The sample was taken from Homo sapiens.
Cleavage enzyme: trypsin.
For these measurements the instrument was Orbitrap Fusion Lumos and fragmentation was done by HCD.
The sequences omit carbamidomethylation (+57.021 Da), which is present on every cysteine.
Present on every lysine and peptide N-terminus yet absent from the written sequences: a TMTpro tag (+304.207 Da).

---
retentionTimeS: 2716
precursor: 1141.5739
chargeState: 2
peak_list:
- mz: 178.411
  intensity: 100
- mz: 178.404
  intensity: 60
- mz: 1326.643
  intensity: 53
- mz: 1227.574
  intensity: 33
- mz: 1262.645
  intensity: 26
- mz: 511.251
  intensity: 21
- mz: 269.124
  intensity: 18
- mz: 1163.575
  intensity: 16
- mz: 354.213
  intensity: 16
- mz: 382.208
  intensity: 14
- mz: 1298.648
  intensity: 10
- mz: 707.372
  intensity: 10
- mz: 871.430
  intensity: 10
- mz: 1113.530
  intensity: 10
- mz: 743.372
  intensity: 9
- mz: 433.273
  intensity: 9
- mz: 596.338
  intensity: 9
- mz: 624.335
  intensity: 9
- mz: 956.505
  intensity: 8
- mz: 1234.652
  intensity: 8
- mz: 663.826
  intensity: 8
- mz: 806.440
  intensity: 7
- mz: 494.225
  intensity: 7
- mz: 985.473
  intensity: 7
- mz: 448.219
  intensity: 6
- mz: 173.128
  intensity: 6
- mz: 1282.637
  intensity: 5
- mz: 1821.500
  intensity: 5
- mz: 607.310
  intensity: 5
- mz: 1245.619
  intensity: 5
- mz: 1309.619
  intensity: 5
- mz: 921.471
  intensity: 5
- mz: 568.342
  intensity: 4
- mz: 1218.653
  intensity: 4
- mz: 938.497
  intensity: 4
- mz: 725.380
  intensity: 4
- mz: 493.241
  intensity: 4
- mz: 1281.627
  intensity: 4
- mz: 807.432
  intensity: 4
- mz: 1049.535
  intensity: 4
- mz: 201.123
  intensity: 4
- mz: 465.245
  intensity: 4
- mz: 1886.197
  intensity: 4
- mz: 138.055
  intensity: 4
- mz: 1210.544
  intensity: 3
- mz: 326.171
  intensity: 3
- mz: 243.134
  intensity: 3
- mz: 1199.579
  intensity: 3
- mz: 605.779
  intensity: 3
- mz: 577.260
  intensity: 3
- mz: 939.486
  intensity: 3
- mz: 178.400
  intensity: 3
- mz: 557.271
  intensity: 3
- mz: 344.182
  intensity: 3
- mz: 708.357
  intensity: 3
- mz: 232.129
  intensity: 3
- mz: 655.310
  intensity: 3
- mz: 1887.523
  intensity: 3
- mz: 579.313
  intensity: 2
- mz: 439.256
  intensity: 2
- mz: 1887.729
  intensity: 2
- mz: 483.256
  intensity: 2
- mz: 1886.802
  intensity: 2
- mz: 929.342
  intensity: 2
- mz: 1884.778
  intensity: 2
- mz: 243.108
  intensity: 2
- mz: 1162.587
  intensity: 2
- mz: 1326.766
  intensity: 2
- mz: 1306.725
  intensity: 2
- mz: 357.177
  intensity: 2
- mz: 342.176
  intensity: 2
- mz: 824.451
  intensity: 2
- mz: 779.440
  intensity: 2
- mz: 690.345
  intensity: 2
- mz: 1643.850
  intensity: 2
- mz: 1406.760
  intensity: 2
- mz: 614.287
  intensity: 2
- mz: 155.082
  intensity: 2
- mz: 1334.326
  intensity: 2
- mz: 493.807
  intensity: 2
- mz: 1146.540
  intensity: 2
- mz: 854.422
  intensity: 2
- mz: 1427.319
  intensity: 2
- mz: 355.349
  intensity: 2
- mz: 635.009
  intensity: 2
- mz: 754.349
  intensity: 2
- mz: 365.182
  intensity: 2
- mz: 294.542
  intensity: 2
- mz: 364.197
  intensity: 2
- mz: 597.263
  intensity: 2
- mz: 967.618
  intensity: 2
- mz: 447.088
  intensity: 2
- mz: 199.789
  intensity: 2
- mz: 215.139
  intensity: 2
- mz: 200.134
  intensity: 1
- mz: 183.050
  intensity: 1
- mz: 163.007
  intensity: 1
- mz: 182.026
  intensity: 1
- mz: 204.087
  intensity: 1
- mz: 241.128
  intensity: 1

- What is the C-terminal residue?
  Asparagine (N).

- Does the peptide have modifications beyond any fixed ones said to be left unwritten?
  Yes (oxidation on M3).

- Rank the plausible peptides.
  QYM(+15.99)QNQNVPGNIELTVN
Probability correct: 99%

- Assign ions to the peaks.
  y2 at 232.129 | y9 at 956.505 | b1 at 433.273 | b2 at 596.338 | b3 at 743.372 | b4 at 871.430 | b5 at 985.473 | b6 at 1113.530 | b7 at 1227.574 | b8 at 1326.643 | y9-H2O at 938.497 | y9-NH3 at 939.486 | b2-NH3 at 579.313 | b4-CH4SO at 807.432 | b5-CH4SO at 921.471 | b6-CH4SO at 1049.535 | b7-CH4SO at 1163.575 | b7-NH3 at 1210.544 | b8-CH4SO at 1262.645 | b8-NH3 at 1309.619 | b12-CH4SO at 1643.850 | a2 at 568.342 | a7 at 1199.579 | a8 at 1298.648 | int(PGN) at 269.124 | int(ELT-H2O) at 326.171 | int(QNV) at 342.176 | int(ELT) at 344.182 | int(NIE) at 357.177 | int(PGNI) at 382.208 | int(PGNIE) at 511.251 | int(PGNIEL) at 624.335

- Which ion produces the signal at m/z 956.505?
  At m/z 956.505 the ion is y9, which denotes the last 9 residues (PGNIELTVN), charge 1+.

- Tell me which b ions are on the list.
  b1, b2, b3, b4, b5, b6, b7 and b8.